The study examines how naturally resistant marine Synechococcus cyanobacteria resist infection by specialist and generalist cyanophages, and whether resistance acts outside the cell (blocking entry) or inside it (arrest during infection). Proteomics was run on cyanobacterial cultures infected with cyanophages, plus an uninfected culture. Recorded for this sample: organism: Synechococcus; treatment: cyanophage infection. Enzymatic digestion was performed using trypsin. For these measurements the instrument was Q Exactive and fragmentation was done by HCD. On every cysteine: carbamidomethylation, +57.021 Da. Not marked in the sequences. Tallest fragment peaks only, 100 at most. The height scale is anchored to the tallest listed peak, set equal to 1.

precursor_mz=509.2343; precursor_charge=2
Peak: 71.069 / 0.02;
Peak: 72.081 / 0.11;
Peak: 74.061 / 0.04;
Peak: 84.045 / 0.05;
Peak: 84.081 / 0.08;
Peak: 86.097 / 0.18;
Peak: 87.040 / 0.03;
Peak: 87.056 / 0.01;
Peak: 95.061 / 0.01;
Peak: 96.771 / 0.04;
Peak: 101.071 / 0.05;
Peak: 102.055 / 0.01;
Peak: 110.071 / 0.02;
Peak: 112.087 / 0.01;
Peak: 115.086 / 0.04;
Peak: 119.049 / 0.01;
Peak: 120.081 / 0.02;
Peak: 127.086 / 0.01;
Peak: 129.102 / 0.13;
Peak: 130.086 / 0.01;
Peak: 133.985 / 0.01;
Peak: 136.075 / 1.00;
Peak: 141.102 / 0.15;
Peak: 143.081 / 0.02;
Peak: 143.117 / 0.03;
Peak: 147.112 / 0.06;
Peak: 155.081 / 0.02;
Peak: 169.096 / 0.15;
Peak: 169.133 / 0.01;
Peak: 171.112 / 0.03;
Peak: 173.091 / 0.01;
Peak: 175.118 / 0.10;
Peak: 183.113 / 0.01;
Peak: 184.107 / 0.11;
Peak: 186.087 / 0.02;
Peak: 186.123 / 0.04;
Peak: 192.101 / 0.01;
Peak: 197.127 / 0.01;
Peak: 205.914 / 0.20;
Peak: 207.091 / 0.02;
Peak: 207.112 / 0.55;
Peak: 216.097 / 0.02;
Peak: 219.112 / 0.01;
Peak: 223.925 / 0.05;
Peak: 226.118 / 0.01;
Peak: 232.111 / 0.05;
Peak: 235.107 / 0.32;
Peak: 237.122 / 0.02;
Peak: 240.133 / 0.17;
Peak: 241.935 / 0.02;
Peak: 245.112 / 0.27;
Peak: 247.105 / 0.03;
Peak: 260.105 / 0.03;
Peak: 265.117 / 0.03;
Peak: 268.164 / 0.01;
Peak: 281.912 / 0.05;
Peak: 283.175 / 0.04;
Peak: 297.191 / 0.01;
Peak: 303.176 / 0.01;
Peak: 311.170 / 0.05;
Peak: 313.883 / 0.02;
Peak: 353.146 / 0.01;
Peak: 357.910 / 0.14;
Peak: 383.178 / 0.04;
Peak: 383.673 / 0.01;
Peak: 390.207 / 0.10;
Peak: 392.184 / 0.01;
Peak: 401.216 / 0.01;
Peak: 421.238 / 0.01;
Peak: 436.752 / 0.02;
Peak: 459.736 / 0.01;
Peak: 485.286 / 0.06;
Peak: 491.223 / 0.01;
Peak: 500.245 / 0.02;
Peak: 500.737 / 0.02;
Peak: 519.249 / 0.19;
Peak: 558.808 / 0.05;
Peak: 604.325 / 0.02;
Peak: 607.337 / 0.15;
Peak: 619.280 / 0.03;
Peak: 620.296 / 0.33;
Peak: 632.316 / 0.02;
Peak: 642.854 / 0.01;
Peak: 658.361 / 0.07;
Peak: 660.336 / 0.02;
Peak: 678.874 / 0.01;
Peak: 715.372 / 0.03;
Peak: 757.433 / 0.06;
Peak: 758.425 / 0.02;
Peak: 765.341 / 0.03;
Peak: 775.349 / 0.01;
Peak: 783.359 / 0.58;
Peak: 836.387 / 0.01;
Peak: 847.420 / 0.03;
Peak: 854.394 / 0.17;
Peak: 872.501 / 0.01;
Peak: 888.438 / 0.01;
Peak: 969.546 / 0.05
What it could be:
1) YAYTESQR, 0.99
Chemical formula: C44H64N12O16 | Precursor mass error: -2.2 ppm | Cleavages seen: 7 of 7 | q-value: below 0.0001 | Observed mass: 1016.454 Da | Residues the ladder does not order: none
Fragment assignments:
mz,ion
175.118,y1
303.176,y2
390.207,y3
519.249,y4
620.296,y5
783.359,y6
392.184,y6++
854.394,y7
235.107,b2
765.341,y6-H2O
383.178,y6-H2O++
383.673,y6-NH3++
836.387,y7-H2O
207.112,a2
216.097,internal-SQ
237.122,internal-YT-CO
247.105,internal-YT-H2O
265.117,internal-YT
74.061,imm(T)
84.045,imm(E-H2O)
101.071,imm(Q)
102.055,imm(E)
112.087,imm(R-NH3)
136.075,imm(Y)